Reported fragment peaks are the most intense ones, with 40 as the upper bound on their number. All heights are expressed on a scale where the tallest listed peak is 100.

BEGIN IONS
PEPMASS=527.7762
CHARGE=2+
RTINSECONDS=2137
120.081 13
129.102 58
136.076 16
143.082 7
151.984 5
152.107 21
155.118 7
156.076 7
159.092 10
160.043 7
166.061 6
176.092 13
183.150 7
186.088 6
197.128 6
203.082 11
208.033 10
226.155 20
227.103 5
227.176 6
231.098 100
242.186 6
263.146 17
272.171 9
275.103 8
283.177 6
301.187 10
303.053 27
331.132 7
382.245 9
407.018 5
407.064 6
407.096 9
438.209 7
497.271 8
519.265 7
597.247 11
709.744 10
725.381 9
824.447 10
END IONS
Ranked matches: {"GPKVDIDVPD": 0.99}
Modifications: none
Elemental formula: C46H75N11O17
Precursor mass error: +3.4 ppm
Matched intensity: 28%
Cleavages seen: 5 of 9
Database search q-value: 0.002
Protein: Neuroblast differentiation-associated protein AHNAK (AHNAK, Q09666)
Precursor neutral mass: 1053.538 Da
Interpreted peaks: 231.098 [y2] | 283.177 [b3] | 382.245 [b4] | 497.271 [b5] | 519.265 [parent-NH3²⁺] | 725.381 [b7] | 824.447 [b8]

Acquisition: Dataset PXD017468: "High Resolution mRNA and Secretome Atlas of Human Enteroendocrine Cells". The sample was sourced from Homo sapiens. Sample details: material: organoid conditioned medium; treatment: forskolin; dose: 10 µM; time: 24 h secretion after 5 days differentiation; extract: 10 kDa filtrate, endogenous peptides. Proteins were subjected to digestion with trypsin. Instrument: Q Exactive HF (fragmentation by HCD).